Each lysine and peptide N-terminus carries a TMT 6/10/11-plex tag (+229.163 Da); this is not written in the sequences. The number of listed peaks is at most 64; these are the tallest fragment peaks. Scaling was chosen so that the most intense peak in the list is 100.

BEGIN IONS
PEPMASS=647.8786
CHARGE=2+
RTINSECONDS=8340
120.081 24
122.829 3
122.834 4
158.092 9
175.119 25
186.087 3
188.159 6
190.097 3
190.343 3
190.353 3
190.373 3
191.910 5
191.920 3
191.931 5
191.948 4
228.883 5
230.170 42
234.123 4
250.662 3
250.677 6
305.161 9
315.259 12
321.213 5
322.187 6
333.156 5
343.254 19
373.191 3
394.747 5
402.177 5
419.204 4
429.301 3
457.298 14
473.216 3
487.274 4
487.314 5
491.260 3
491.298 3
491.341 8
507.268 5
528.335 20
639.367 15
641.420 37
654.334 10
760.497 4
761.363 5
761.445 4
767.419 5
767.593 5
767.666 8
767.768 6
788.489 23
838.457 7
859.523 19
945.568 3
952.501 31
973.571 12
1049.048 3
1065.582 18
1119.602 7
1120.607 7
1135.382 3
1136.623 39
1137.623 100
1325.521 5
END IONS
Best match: LNALFANFR
How sure: 0.99
Formula: C58[13C]4H96N15[15N]O14; Mass error: +2.3 ppm; Cleavages seen: 8 of 8; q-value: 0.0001; Protein match: Signal recognition particle receptor FtsY (ftsY, A0AB74IC83); Residues: 39-47; Organism: Lacticaseibacillus rhamnosus; Precursor neutral mass: 1293.743 Da; Order not fixed by the main ion series: none
Peak labels:
- 175.119: y1
- 322.187: y2
- 507.268: y4
- 654.334: y5
- 767.419: y6
- 838.457: y7
- 952.501: y8
- 343.254: b1
- 457.298: b2
- 528.335: b3
- 641.420: b4
- 788.489: b5
- 859.523: b6
- 973.571: b7
- 158.092: y1-NH3
- 305.161: y2-NH3
- 419.204: y3-NH3
- 315.259: a1
- 429.301: a2
- 760.497: a5
- 945.568: a7
- 639.367: prec-NH3++
- 186.087: int(NA)
- 333.156: int(FAN)
- 120.081: F immonium
- 230.170: intact tag

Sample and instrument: The sample analysed here came from Lacticaseibacillus rhamnosus. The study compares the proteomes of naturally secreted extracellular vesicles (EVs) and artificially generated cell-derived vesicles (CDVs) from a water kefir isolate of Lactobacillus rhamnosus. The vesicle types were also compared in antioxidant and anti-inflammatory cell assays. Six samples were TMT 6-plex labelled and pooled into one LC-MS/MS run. Conditions of this sample: strain: BS-Pro-8 (KCTC 15876BP); material: bacterial vesicles (extracellular vesicles and cell-derived vesicles, pooled); method: TMT 6-plex, nano-LC C18, Orbitrap Exploris 480; tmt channels: extracellular vesicles and cell-derived vesicles. The protein sample was treated with trypsin for digestion. Spectra were acquired by HCD fragmentation.